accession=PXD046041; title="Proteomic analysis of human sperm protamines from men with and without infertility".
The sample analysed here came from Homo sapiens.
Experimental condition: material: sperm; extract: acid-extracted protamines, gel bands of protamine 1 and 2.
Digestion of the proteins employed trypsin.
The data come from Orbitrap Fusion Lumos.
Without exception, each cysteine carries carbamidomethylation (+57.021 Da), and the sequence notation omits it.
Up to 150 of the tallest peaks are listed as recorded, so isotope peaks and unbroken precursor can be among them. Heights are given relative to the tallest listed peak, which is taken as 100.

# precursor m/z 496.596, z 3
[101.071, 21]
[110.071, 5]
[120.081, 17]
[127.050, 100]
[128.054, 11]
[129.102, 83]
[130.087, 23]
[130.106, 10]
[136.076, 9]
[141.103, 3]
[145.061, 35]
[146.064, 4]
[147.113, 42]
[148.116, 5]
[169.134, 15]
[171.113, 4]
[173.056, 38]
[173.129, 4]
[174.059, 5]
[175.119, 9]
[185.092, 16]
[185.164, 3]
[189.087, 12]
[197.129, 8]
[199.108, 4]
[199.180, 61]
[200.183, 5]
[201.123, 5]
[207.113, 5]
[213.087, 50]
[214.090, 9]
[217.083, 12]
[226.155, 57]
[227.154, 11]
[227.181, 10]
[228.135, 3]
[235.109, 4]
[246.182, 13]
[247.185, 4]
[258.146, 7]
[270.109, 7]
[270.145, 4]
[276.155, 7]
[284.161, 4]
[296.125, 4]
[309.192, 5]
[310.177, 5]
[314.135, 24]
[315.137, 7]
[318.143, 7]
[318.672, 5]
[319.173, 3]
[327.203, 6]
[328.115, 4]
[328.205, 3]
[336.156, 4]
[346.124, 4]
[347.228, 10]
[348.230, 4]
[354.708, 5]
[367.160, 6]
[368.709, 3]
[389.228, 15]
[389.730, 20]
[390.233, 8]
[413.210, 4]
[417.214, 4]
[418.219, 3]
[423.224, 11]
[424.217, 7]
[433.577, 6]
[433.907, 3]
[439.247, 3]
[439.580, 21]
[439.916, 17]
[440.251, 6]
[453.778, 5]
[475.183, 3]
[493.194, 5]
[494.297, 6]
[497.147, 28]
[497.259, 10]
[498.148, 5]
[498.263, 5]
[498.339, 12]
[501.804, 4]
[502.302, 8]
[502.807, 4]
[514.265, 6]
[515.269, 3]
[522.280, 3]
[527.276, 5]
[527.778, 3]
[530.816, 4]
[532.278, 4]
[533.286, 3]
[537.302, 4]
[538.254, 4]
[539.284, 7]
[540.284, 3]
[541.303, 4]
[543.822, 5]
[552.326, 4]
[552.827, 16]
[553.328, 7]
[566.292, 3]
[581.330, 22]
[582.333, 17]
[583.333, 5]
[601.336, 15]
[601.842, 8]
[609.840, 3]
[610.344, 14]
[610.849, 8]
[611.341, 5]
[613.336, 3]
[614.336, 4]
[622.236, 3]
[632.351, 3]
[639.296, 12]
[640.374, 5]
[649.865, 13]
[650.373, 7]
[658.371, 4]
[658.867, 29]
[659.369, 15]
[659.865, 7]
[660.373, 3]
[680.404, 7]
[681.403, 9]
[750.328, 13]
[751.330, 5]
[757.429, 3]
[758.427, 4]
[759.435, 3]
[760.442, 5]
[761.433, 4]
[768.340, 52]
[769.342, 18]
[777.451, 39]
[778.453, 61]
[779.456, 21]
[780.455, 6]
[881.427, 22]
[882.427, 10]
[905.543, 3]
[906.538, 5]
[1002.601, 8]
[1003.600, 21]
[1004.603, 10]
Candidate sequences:
  GDPDTPKPVSFTVK [near certain, 99%]
PTMs: none | Elemental formula: C67H106N16O22 | Calculated mass: 1486.7668 Da | Explained intensity: 30% | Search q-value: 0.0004 | Organism: Homo sapiens | Observed mass: 1486.766 Da | Peptide ends: one end was not made by the enzyme | Order not shown by the fragments: G1-D2
Fragment annotation: 120.081 -> immonium F, 129.102 -> y1-H2O, 130.087 -> y1-NH3, 130.106 -> y1-H2O 13C, 145.061 -> a2, 146.064 -> a2 13C, 147.113 -> y1, 148.116 -> y1 13C, 173.056 -> b2, 174.059 -> b2 13C, 246.182 -> y2, 247.185 -> y2 13C, 270.109 -> b3, 284.161 -> internal PVS, 296.125 -> internal PDT-H2O, 309.192 -> internal TPK-H2O, 314.135 -> internal PDT, 315.137 -> internal PDT 13C, 318.143 -> internal SFT-H2O, 327.203 -> internal TPK, 328.115 -> internal DPD, 328.205 -> internal TPK 13C, 336.156 -> internal SFT, 347.228 -> y3, 348.230 -> y3 13C, 389.228 -> y7++, 439.247 -> y12+++, 494.297 -> y4, 501.804 -> y9++, 532.278 -> internal PVSFT, 539.284 -> internal PDTPK, 540.284 -> internal PDTPK 13C, 552.326 -> y10++, 581.330 -> y5, 582.333 -> y5 13C, 583.333 -> y5 13C2, 609.840 -> y11++, 658.371 -> y12++, 680.404 -> y6, 777.451 -> y7, 905.543 -> y8, 1002.601 -> y9